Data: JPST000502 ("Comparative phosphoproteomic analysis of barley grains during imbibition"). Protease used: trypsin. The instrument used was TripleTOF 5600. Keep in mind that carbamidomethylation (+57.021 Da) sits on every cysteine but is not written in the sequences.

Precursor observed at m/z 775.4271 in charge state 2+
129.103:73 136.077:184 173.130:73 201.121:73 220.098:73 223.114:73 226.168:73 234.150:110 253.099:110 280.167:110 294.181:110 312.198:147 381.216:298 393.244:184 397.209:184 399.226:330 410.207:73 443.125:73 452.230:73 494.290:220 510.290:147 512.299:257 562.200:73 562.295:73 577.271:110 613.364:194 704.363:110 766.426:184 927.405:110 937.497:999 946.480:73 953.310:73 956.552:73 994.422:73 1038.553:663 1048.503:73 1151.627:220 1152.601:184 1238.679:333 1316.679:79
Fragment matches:
- y3 +YSK, 397.209
- y4 +L, 510.290
- y9, 937.497
- y10 +T, 1038.553
- y11 +I, 1151.627
- y12 +S, 1238.679
- b3 +TPL, 312.198
- b4 +S, 399.226
- b5 +I, 512.299
- b6 +T, 613.364
- y1-H2O, 129.103
- b3-H2O, 294.181
- b4-H2O, 381.216
- b5-H2O, 494.290
- precursor-H2O^2, 766.426
- immonium Y, 136.077
Best candidate: TPLSITPGSSVLYSK [90%]
Calculated mass: 1548.8399 Da
Precursor mass error: -0.2 ppm
Matched intensity: 67%
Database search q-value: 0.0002
Observed mass: 1548.840 Da
Residues the ladder does not order: T1-L3, P7-V11, Y13-K15